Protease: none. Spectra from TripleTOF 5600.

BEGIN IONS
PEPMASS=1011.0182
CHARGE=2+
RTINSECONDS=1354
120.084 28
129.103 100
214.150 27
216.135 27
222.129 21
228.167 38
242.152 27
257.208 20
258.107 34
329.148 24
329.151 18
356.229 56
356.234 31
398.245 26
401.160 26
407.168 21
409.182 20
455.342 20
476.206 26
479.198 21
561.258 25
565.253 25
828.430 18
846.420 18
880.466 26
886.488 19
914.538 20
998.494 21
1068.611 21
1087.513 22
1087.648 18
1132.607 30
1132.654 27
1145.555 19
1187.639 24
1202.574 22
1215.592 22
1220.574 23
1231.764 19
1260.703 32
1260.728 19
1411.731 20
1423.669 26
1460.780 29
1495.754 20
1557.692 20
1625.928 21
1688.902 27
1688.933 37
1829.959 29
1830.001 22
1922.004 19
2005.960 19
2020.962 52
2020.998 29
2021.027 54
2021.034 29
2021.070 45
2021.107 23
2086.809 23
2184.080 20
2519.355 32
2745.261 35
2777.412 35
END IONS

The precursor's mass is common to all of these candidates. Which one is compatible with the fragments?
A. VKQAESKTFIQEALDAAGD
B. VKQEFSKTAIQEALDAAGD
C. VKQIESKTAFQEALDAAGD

Selected: C, VKQIESKTAFQEALDAAGD. b and y ion matches: 9 for A, 9 for B and 11 for C.

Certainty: almost certain
Peak annotations:
- y6+, 561.258
- y14+, 1423.669
- y18+, 1922.004
- b2+ +VK, 228.167
- b3+ +Q, 356.229
- b8+, 914.538
- b10+ +AF, 1132.654
- b11+ +Q, 1260.703
- b13+ +EA, 1460.780
- b15+ +LD, 1688.902
- b16++ +A, 880.466
- precursor+, 2021.034
- immonium F, 120.084